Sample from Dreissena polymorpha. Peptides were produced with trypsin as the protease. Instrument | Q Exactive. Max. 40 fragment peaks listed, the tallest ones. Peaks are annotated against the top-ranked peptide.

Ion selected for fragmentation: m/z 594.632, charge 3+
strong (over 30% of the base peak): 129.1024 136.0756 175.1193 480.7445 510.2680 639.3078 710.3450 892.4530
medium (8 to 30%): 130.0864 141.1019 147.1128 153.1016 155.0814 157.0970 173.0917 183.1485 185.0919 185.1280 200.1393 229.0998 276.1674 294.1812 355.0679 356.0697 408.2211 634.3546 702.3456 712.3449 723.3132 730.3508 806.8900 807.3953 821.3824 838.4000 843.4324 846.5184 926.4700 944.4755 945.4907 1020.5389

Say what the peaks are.
136.08: imm. Y | 155.08: b2-18 | 173.09: b2 | 175.12: y1 | 276.17: y2 | 510.27: y4 | 639.31: y5 | 710.35: y6 | 712.34: b7-18 | 730.35: b7 | 821.38: y7-17 | 838.40: y7 | 843.43: b8 | 926.47: b9-18 | 944.48: b9

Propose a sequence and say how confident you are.
ATGIHSYLTQAESFTR 99%

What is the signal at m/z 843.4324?
m/z 843.4324: b8, the first 8 residues (ATGIHSYL), charge 1+.